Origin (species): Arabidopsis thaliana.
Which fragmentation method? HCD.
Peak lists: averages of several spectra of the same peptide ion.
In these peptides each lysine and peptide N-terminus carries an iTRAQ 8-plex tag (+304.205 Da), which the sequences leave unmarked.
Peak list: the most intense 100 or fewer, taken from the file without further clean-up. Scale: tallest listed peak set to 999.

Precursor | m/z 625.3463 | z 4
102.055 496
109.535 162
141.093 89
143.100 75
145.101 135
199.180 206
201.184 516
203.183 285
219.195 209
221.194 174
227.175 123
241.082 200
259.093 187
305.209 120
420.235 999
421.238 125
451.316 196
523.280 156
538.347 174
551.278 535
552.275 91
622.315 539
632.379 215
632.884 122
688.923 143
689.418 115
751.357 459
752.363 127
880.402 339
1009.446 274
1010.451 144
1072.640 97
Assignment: DMAEEELIILRDEVSK, 0.99
Mods: only the fixed ones
Monoisotopic mass: 2497.3559 Da
Backbone bonds with an ion: 10 of 15
Assigned peaks:
- 451.316: y1+
- 538.347: y2+
- 632.379: y8++
- 688.923: y9++
- 420.235: b1+
- 551.278: b2+
- 622.315: b3+
- 751.357: b4+
- 880.402: b5+
- 1009.446: b6+
- 523.280: a2+
- 199.180: LI-CO internal
- 227.175: LI internal
- 241.082: EE-H2O internal
- 259.093: EE internal
- 102.055: imm E
- 305.209: whole tag
- 421.238: b1+ iso1
- 552.275: b2+ iso1
- 632.884: y8++ iso1
- 689.418: y9++ iso1
- 752.363: b4+ iso1
- 1010.451: b6+ iso1